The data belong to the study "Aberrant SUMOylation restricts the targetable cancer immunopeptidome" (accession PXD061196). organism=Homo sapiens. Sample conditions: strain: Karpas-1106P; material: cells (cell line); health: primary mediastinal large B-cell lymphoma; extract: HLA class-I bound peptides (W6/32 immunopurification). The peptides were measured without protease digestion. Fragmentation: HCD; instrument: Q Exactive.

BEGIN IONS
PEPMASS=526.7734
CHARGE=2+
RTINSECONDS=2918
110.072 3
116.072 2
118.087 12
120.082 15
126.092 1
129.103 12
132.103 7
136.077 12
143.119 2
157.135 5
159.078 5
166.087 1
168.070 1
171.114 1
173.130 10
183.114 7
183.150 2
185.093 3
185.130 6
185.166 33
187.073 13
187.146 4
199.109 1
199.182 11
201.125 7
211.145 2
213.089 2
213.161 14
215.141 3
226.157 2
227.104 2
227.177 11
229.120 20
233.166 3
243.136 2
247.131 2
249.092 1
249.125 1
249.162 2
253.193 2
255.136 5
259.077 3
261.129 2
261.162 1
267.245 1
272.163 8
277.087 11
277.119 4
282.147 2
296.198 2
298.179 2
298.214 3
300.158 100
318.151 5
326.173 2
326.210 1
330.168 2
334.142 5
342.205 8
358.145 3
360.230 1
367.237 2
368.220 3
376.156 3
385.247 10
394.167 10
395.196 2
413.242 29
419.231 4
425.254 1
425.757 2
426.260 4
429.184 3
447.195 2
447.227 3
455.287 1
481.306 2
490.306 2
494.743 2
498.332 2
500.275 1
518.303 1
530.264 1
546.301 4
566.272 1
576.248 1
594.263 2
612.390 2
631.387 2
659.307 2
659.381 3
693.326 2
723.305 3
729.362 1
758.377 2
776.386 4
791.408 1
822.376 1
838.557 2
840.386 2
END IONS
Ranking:
1. LVFEGIM[Oxidation]EV (prob. 99%)
PTMs: oxidation on M7 | Molecular formula: C48H77N9O15S | Precursor mass error: +5.9 ppm | Matched intensity: 46%
Fragment annotation:
| m/z | ion |
|---|---|
| 118.09 | y1 |
| 247.13 | y2 |
| 394.17 | y3 |
| 840.39 | y7 |
| 213.16 | b2 |
| 360.23 | b3 |
| 546.30 | b5 |
| 659.38 | b6 |
| 229.12 | y2-H2O |
| 330.17 | y3-CH4SO |
| 376.16 | y3-H2O |
| 500.28 | y5-CH4SO |
| 776.39 | y7-CH4SO |
| 822.38 | y7-H2O |
| 185.17 | a2 |
| 518.30 | a5 |
| 631.39 | a6 |
| 282.15 | internal EGI-H2O |
| 300.16 | internal EGI |
| 318.15 | internal GIM[Oxidation] |
| 334.14 | internal FEG |
| 447.20 | internal EGIM[Oxidation] |
| 447.23 | internal FEGI |
| 120.08 | imm(F) |